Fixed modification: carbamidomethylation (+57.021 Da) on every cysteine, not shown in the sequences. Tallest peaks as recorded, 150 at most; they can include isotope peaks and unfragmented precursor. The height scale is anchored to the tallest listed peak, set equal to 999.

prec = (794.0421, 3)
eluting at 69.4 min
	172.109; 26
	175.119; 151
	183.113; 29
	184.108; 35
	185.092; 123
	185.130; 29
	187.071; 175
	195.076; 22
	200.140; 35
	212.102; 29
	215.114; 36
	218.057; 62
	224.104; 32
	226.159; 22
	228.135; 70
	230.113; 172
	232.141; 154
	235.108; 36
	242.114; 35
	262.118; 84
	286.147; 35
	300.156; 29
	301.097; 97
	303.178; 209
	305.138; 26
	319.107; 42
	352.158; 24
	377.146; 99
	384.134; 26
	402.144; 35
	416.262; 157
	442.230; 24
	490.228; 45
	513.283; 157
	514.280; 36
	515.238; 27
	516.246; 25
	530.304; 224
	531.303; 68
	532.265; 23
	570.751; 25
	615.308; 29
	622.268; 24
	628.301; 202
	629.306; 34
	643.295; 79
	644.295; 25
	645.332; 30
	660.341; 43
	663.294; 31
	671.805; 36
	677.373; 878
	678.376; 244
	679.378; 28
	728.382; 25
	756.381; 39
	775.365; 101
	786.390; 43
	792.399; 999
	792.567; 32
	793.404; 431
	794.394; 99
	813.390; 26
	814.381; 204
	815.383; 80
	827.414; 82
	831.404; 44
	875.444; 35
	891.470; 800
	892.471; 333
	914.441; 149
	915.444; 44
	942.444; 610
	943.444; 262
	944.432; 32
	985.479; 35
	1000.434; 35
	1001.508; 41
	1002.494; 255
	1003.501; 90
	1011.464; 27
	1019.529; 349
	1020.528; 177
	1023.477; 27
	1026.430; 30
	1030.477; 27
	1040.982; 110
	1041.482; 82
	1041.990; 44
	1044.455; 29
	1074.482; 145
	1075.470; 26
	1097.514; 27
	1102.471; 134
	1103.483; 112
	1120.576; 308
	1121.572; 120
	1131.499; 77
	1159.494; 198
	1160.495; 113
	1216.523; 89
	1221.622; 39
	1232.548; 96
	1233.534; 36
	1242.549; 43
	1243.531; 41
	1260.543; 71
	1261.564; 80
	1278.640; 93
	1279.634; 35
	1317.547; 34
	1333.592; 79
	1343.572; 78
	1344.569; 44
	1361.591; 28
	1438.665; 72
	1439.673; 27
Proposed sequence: DAIGRDWQCGTTQVDFNLAGR - 0.99
Chemical formula: C100H154N32O34S
Precursor mass error: +0.8 ppm
Intensity explained: 84%
Bonds covered: 18 of 20
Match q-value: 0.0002
Observed mass: 2379.104 Da
Stretches of unproven order: D1-A2, G4-R5
Marked peaks: y1 = 175.119; internal AI = 185.130; b2 = 187.071; internal QV-CO = 200.140; internal TQ-H2O = 212.102; y2-NH3 = 215.114; internal CG = 218.057; internal QV = 228.135; internal TQ = 230.113; y2 = 232.141; internal FN = 262.118; b3 = 300.156; internal CGT-H2O = 301.097; y3 = 303.178; internal CGT = 319.107; internal DFN = 377.146; y4 = 416.262; internal QVDF = 490.228; b5 = 513.283; internal GRDW = 515.238; y5 = 530.304; y5 iso1 = 531.303; b11-NH3(2+) = 622.268; b6 = 628.301; b6 iso1 = 629.306; y6-NH3 = 660.341; y6 = 677.373; y6 iso1 = 678.376; y6 iso2 = 679.378; y7-NH3 = 775.365; a7 = 786.390; y7 = 792.399; y7 iso1 = 793.404; b7 = 814.381; b7 iso1 = 815.383; y8 = 891.470; y8 iso1 = 892.471; b8 = 942.444; b8 iso1 = 943.444; y9-H2O = 1001.508; y9-NH3 = 1002.494; y9-NH3 iso1 = 1003.501; y9 = 1019.529; y9 iso1 = 1020.528; b18-H2O(2+) = 1030.477; y18(2+) = 1040.982; y18(2+) iso1 = 1041.482; y18(2+) iso2 = 1041.990; a9 = 1074.482; y19(2+) = 1097.514; b9 = 1102.471; b9 iso1 = 1103.483; y10 = 1120.576; y10 iso1 = 1121.572; a10 = 1131.499; b10 = 1159.494; b10 iso1 = 1160.495; y11 = 1221.622; a11 = 1232.548; b11 = 1260.543; y12 = 1278.640; y12 iso1 = 1279.634; a12 = 1333.592; b12-H2O = 1343.572; b12-H2O iso1 = 1344.569; b12 = 1361.591; y13 = 1438.665; y13 iso1 = 1439.673

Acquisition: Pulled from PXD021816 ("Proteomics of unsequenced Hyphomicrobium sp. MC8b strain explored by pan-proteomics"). The biological source of the sample is Hyphomicrobium sp. MC8b. The sample was digested using trypsin. Acquisition was done on Q Exactive HF.